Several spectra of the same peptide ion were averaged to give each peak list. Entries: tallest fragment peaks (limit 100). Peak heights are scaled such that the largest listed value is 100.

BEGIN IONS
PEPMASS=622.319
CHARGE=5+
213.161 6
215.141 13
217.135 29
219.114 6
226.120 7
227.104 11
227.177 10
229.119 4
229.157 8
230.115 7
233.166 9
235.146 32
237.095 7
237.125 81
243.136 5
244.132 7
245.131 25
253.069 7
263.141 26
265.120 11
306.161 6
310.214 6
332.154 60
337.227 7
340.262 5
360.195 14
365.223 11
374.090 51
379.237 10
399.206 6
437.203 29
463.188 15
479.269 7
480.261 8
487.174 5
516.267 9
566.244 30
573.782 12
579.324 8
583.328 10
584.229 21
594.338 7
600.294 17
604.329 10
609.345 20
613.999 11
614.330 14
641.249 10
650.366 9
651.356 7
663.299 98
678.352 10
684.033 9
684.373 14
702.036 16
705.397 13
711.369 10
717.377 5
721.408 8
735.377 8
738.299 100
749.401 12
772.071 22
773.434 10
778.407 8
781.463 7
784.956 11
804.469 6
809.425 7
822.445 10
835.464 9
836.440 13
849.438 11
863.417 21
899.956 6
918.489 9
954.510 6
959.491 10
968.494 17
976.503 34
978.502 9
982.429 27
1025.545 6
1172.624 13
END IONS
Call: TYDNLADKIAIHLNDTHPVLSIPEMMR
How sure: good, 90%
Chemical formula: C136H219N37O42S2
Monoisotopic mass: 3106.5580 Da
Protein: Glycogen phosphorylase (glgP, P0AC86)
Taxon: Escherichia coli
Order taken from the database: T1-Y2, D3-H12, L13-D15, P18-V19, S21-I22
Annotation: a2 = 237.125; b2 = 265.120; y2 = 306.161; internal-PVL = 310.214; y5^2 = 332.154; y3 = 437.203; y4 = 566.244; y5 = 663.299; b12^2 = 678.352; b19^3 = 711.369; b15^2 = 849.438; y7 = 863.417; b16^2 = 899.956; b17^2 = 968.494; y8 = 976.503; b26^3 = 978.502; y10 = 1172.624

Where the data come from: The biological source of the sample is Escherichia coli. Fragmentation technique: HCD.